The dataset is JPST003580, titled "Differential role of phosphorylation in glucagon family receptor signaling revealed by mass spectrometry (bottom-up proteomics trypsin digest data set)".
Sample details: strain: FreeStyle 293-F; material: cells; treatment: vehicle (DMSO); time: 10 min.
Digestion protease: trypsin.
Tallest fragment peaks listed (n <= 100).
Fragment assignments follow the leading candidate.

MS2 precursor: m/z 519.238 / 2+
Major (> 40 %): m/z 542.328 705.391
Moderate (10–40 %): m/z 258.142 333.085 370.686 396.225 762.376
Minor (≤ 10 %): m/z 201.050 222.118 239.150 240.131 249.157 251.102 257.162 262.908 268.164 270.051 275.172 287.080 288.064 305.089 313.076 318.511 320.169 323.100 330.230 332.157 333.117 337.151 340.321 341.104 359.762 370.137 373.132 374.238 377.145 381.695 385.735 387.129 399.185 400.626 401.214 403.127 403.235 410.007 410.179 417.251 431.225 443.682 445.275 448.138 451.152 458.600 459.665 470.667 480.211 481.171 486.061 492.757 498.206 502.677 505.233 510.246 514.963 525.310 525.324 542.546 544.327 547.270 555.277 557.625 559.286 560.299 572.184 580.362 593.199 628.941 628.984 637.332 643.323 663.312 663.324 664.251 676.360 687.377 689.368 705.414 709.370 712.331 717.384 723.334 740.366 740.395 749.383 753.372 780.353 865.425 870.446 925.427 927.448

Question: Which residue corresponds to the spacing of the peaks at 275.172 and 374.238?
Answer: Subtraction gives 99.066, which matches the residue mass of valine (V) (99.068).

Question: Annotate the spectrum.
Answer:
* 275.172 = y(2) +QK
* 374.238 = y(3) +V
* 445.275 = y(4) +A
* 542.328 = y(5) +P
* 705.391 = y(6) +Y
* 865.425 = y(7) +C(cam)
* 333.085 = b(2) +(cam)-DC(cam)
* 593.199 = b(4) +YP
* 257.162 = y(2)-H2O
* 258.142 = y(2)-NH3
* 525.310 = y(5)-NH3
* 305.089 = a(2)
* 268.164 = PAV internal
* 332.157 = YPA internal
* 396.225 = PAVQ internal
* 431.225 = YPAV internal

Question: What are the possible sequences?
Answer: (cam)-DC(cam)YPAVQK (good)

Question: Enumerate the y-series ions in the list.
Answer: y2, y3, y4, y5, y6 and y7.

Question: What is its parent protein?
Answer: Importin subunit beta-1 (KPNB1, Q14974), residues 542 to 549.

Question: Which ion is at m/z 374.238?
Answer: The m/z 374.238 peak is y(3), meaning the last 3 residues (VQK), charge 1+.

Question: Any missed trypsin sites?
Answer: Missed cleavages: none.